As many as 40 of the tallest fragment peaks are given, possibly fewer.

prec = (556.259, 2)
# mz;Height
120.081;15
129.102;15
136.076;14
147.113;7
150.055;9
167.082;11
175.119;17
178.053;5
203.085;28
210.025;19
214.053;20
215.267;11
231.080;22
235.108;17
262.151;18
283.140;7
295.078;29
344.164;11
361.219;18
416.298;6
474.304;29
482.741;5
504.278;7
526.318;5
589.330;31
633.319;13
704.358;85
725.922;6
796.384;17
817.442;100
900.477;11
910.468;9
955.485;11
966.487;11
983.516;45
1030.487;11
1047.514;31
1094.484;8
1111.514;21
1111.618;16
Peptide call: M[+15.9949]M[+15.9949]LDDIVSR [0.99]
Chemical formula: C44H78N12O17S2
Calculated monoisotopic mass: 1110.5049 Da
Explained intensity: 52%
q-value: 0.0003
Precursor neutral mass: 1110.503 Da
Stretches of unproven order: none
Peaks accounted for: 175.119 y1 | 231.080 b2-CH4SO | 262.151 y2 | 295.078 b2 | 344.164 b3-CH4SO | 361.219 y3 | 474.304 y4 | 482.741 y8^2+ | 589.330 y5 | 704.358 y6 | 817.442 y7 | 900.477 y8-CH4SO | 1111.514 p

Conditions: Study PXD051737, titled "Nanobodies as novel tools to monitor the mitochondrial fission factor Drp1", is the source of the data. The sample comes from Homo sapiens. Digestion was done with trypsin. Mass spectrometer used: Q Exactive HF. The software merged each recognised isotope cluster into one peak at charge 1.